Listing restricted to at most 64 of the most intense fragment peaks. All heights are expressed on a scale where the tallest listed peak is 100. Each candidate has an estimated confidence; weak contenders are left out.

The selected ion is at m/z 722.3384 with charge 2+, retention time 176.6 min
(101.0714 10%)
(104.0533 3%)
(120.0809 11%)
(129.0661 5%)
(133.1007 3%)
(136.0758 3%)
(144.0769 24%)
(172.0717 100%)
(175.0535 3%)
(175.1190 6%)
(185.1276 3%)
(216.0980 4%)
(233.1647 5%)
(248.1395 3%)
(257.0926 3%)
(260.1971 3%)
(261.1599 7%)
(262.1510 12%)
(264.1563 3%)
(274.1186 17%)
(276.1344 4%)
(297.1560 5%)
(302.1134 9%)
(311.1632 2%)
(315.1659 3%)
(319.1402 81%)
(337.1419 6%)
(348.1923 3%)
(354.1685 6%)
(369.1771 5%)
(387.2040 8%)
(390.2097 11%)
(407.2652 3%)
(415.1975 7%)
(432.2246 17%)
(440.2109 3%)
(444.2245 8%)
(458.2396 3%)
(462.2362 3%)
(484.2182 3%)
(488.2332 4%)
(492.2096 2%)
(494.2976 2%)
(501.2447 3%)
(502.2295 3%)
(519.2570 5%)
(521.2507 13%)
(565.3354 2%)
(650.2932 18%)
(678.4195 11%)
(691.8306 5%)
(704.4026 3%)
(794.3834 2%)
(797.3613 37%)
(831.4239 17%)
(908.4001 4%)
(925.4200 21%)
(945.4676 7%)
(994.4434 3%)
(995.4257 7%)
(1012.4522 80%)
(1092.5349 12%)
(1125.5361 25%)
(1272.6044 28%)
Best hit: (+43.01)-QFLSQFEMQSR
Confidence in the match: 0.99
Mods: carbamylation on the N-terminus
Theoretical neutral mass: 1442.6612 Da
Precursor error: +0.7 ppm
Protein: Cleavage and polyadenylation specificity factor subunit 6 (CPSF6, Q16630)
Taxon: Homo sapiens
Residues the ladder does not order: none
Ion assignments:
| m/z | ion |
|---|---|
| 175.1190 | y(1) |
| 262.1510 | y(2) |
| 390.2097 | y(3) |
| 521.2507 | y(4) |
| 650.2932 | y(5) |
| 797.3613 | y(6) |
| 925.4200 | y(7) |
| 1012.4522 | y(8) |
| 1125.5361 | y(9) |
| 1272.6044 | y(10) |
| 172.0717 | b(1) |
| 319.1402 | b(2) |
| 432.2246 | b(3) |
| 519.2570 | b(4) |
| 794.3834 | b(6) |
| 908.4001 | y(7)-NH3 |
| 994.4434 | y(8)-H2O |
| 995.4257 | y(8)-NH3 |
| 302.1134 | b(2)-NH3 |
| 415.1975 | b(3)-NH3 |
| 501.2447 | b(4)-H2O |
| 502.2295 | b(4)-NH3 |
| 144.0769 | a(1) |
| 216.0980 | internal-SQ |
| 233.1647 | internal-FL-CO |
| 248.1395 | internal-QF-CO |
| 261.1599 | internal-FL |
| 276.1344 | internal-QF |
| 348.1923 | internal-FLS |
| 492.2096 | internal-SQFE |
| 101.0714 | imm Q |
| 104.0533 | imm M |
| 120.0809 | imm F |

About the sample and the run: The sample was obtained from Homo sapiens. Conditions of this sample: material: cells; strain: 143B.TK- and its rho0 derivative (mixed); method: SILAC labelling, Q Exactive; silac mix: rho0 cells versus parental 143B.TK- cells. Protein digestion was performed with trypsin. These are HCD spectra.